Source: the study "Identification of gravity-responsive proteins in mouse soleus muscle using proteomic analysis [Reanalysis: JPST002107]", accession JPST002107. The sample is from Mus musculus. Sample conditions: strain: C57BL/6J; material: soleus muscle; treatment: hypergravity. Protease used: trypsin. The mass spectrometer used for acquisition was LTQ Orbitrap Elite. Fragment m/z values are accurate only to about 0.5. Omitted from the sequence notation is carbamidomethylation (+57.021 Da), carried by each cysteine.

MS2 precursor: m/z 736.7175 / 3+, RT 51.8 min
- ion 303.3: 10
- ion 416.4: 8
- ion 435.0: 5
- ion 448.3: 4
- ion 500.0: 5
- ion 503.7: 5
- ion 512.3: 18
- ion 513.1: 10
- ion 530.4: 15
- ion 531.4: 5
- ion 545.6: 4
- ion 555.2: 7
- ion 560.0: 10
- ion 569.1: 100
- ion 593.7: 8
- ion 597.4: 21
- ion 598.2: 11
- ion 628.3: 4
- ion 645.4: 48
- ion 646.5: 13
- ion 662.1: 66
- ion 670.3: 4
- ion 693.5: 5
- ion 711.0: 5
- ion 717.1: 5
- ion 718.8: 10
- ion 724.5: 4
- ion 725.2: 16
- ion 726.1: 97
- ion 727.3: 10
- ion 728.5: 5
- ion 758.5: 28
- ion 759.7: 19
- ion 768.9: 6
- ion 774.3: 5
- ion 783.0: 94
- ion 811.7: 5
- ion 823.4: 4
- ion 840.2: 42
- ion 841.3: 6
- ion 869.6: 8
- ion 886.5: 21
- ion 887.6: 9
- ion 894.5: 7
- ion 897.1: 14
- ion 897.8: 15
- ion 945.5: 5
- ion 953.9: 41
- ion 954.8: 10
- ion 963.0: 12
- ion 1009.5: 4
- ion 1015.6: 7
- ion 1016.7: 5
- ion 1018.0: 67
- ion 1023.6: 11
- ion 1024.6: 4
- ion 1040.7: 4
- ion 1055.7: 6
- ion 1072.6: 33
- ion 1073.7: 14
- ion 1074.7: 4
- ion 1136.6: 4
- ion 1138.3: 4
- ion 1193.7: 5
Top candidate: (carb)-KKHADTVAELGEQIDNLQR - tentative or KK(carb)HADTVAELGEQIDNLQR - speculative or K(carb)KHADTVAELGEQIDNLQR - speculative
The doubt is over which residue is modified.
Protein's organism: Mus musculus
Ions assigned (best match):
y2	303.3
y3	416.4
b9²⁺ or y4-H2O	512.3
y4	530.4
y4+i	531.4
b10-H2O²⁺	560.0
b10²⁺	569.1
b11²⁺	597.4
y5	645.4
y5+i	646.5
b12²⁺	662.1
y12²⁺	693.5
b6	724.5
b13²⁺	726.1
y6	758.5
b7	823.4
b15²⁺	840.2
y7-NH3	869.6
y7	886.5
y7+i	887.6
b8	894.5
b16²⁺	897.1
b17²⁺	953.9
y8	1015.6
y8+i	1016.7
b18²⁺	1018.0
b9	1023.6
b9+i	1024.6
y9	1072.6
y9+i	1073.7
b10	1136.6
b11	1193.7